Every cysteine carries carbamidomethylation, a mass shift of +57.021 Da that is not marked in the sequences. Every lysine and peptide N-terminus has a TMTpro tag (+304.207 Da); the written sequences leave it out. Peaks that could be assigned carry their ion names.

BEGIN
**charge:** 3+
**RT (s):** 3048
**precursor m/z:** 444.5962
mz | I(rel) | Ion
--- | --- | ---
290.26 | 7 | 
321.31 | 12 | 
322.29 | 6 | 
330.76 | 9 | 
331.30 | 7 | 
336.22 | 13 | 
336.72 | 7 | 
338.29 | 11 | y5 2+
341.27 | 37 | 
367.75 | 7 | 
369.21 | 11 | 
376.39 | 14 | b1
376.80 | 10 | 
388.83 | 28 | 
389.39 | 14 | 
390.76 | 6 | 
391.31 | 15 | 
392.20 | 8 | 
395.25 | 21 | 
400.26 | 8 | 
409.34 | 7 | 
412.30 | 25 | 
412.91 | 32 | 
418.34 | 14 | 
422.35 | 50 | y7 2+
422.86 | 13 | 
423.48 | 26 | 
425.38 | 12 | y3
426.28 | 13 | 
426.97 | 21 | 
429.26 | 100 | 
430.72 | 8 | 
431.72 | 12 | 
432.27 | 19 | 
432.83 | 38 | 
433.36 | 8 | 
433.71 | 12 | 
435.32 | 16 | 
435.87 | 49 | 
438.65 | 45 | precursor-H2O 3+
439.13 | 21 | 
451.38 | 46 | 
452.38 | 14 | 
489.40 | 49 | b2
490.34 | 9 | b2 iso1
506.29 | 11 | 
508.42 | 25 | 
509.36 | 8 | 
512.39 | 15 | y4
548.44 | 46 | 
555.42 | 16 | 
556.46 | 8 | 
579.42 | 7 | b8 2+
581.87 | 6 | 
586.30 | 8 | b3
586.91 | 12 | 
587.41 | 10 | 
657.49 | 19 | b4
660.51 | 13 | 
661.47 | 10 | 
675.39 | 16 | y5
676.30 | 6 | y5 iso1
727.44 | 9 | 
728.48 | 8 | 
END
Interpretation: AIPAYSHLR
Confidence: 99%
Formula: C55[13C]7H99N15[15N]2O15
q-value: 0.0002
Protein match: Protocadherin Fat 1 (FAT1, Q14517)
Position in protein: 391-399
Protein's organism: Homo sapiens
Measured neutral mass: 1330.767 Da

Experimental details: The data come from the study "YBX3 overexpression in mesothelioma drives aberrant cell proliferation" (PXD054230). The biological material was derived from Homo sapiens. Sample details: material: cultured cells; extract: OOPS interface (RNA-bound proteins); mixed conditions: mesothelioma patient-derived cell lines 7T, 8T, 13T and healthy primary control cells. Cleavage enzyme: trypsin. Acquired on Orbitrap Fusion Lumos with CID. Low-resolution MS/MS; allow 0.5 m/z on fragment masses.